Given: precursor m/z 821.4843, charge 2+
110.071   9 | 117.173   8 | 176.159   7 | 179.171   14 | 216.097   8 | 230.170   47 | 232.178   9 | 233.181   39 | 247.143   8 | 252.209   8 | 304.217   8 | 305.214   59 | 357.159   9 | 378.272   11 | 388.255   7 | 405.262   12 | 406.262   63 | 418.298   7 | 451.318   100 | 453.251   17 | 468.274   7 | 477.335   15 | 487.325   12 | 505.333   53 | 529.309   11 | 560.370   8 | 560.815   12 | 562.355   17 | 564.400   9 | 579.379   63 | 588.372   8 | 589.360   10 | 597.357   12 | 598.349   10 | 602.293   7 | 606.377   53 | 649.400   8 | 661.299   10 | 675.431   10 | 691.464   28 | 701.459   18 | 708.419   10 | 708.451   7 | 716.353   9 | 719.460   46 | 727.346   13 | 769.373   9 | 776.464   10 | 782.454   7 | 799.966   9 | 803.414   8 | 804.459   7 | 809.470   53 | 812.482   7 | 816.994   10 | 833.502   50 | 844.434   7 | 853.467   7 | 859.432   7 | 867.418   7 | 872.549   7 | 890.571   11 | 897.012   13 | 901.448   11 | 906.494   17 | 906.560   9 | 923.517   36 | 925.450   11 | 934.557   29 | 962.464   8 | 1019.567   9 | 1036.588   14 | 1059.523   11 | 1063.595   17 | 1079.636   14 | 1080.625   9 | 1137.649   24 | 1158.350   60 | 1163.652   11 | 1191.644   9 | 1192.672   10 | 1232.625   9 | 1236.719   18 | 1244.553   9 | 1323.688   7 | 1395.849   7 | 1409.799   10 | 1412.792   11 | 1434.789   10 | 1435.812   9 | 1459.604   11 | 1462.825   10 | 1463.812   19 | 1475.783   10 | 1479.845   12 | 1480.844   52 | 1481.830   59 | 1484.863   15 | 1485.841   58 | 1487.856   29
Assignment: (+304.21)-TVTINTEQK(+304.21)
Reliability: confident
Could also be: -
Modifications: a TMTpro tag on the N-terminus and a TMTpro tag on K9 | Calculated monoisotopic mass: 1640.9594 Da | Bonds covered: 8 of 8 | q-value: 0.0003 | Protein: Myosin light chain kinase, smooth muscle (MYLK, Q15746) | Position in protein: 1451-1459 | Organism: Homo sapiens | Neutral mass: 1640.954 Da | Order not fixed by the main ion series: none
Marked peaks: 216.10 (internal NT), 305.21 (whole tag), 378.27 (a1), 406.26 (b1), 451.32 (y1), 453.25 (y5-H2O++), 477.34 (a2), 487.33 (b2-H2O), 505.33 (b2), 560.82 (y7-NH3++), 562.36 (y2-NH3), 579.38 (y2), 588.37 (b3-H2O), 606.38 (b3), 691.46 (a4), 701.46 (b4-H2O), 708.42 (y3), 719.46 (b4), 809.47 (y4), 812.48 (parent-H2O++), 833.50 (b5), 906.49 (y5-NH3), 906.56 (a6), 923.52 (y5), 934.56 (b6), 1019.57 (y6-NH3), 1036.59 (y6), 1063.60 (b7), 1137.65 (y7), 1163.65 (a8), 1191.64 (b8), 1236.72 (y8)

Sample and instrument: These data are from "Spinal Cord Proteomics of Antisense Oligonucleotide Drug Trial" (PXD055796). Taxonomy: Homo sapiens. The enzyme used for digestion was trypsin. Measured on Orbitrap Astral (HCD).